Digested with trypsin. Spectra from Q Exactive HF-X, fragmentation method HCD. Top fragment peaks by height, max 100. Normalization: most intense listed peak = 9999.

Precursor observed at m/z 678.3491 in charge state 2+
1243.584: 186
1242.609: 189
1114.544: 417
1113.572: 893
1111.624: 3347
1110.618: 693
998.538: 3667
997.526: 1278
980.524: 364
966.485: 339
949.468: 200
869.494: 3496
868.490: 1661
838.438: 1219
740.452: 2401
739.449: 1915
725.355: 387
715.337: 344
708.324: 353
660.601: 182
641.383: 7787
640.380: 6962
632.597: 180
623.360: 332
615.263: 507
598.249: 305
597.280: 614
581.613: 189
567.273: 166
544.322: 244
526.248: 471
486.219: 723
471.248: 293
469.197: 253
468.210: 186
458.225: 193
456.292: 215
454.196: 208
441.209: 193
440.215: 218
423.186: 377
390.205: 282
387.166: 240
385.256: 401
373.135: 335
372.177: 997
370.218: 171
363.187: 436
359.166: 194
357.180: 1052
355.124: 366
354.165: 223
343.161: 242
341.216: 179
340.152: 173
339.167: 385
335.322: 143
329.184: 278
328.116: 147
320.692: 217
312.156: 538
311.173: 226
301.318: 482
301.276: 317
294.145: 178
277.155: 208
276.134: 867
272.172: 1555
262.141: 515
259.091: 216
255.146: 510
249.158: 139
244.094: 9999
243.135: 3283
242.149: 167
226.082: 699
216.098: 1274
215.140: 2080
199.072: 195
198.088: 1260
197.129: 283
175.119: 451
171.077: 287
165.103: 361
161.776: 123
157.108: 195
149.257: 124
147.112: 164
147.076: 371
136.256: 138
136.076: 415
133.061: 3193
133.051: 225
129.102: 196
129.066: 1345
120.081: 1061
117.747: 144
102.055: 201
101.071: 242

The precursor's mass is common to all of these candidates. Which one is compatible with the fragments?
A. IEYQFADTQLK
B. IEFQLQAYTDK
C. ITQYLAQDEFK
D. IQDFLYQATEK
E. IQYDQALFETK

The answer is IEFQLQAYTDK, option B.

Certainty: 99%
Peaks accounted for:
mz,ion
243.135,b2
215.140,a2
838.438,y7
120.081,F immonium
1113.572,y9
597.280,y5
262.141,y2
526.248,y4
363.187,y3
136.076,Y immonium
725.355,y6
708.324,y6-NH3
966.485,y8
390.205,b3
101.071,Q immonium
354.165,y6-H2O^2
102.055,E immonium
949.468,y8-NH3
129.102,y1-H2O
1242.609,y10
147.112,y1
Probable second peptide in the scan: NQLEEVPSALPR (2+), giving y1 175.119, y2 272.172, y3 385.256, y4 456.292, y6 640.380, y7 739.449, y8 868.490, y10 1110.618